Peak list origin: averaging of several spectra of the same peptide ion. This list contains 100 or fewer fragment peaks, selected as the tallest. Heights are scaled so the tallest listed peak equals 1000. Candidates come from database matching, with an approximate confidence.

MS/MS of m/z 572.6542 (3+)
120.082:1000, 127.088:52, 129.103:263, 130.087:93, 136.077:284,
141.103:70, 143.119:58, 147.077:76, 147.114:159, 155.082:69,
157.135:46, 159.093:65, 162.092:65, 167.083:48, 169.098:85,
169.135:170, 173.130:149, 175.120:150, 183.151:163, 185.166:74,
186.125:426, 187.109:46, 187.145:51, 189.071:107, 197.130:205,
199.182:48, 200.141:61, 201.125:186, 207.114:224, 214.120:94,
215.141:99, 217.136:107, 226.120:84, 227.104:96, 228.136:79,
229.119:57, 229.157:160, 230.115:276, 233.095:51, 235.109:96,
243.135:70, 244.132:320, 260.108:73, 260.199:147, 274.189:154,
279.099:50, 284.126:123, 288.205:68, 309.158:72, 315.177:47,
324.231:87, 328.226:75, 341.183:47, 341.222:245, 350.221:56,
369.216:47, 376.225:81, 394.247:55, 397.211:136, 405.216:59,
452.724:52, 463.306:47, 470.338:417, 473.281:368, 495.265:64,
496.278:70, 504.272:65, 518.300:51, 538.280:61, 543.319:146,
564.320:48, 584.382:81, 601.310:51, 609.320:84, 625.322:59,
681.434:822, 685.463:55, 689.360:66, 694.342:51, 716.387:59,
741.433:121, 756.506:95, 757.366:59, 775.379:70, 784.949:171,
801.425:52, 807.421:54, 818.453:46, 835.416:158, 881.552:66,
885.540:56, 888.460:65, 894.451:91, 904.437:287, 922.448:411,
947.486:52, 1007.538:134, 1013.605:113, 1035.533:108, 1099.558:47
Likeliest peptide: FSFRAPESLPNPLLK
Estimated confidence: 99%
Next best: none
PTMs: none; Molecular formula: C81H126N20O21; Calculated monoisotopic mass: 1714.9406 Da; Intensity explained: 44%; Bonds covered: 12 of 14
Fragment annotation: {"y1 +K": 147.114, "y2 +L": 260.199, "y3^2+ +L": 187.145, "y4 +P": 470.338, "y5 +N": 584.382, "y6 +P": 681.434, "y6^2+": 341.222, "y8 +SL": 881.552, "y13^2+": 741.433, "y14^2+ +S": 784.949, "b2 +FS": 235.109, "b4 +FR": 538.280, "b5 +A": 609.320, "b7 +PE": 835.416, "b8 +S": 922.448, "b9 +L": 1035.533, "y1-H2O": 129.103, "y1-NH3": 130.087, "b8-H2O": 904.437, "b8-H2O^2+": 452.724, "a2": 207.114, "a7": 807.421, "a8": 894.451, "a9": 1007.538, "int(PNP)": 309.158, "int(PLL)": 324.231, "immonium F": 120.082}

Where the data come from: The sample was taken from Escherichia coli. Peptides were fragmented with HCD.